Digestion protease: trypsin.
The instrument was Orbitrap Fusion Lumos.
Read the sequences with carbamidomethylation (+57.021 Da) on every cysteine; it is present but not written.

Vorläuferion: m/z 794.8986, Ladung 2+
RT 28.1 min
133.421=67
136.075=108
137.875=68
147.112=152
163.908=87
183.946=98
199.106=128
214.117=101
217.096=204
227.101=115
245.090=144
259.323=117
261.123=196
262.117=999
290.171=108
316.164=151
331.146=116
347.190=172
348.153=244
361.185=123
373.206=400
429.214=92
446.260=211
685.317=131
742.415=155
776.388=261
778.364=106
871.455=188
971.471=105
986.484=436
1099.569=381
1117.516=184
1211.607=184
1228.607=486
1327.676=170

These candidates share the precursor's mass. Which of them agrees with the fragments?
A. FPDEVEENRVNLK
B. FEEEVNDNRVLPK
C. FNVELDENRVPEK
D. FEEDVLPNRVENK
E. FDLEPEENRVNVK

C, that is, FNVELDENRVPEK. Per candidate, the matched b and y ions number 1 for A, 1 for B, 11 for C, 1 for D and 1 for E.

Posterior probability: 99%
Labelled peaks: 147.112 -> y1 | 199.106 -> int. PE-CO | 214.117 -> int. NV | 227.101 -> int. PE | 245.090 -> b2-NH3 | 262.117 -> b2 | 361.185 -> b3 | 373.206 -> y3 | 742.415 -> y6 | 871.455 -> y7 | 986.484 -> y8 | 1099.569 -> y9 | 1117.516 -> b9 | 1228.607 -> y10 | 1327.676 -> y11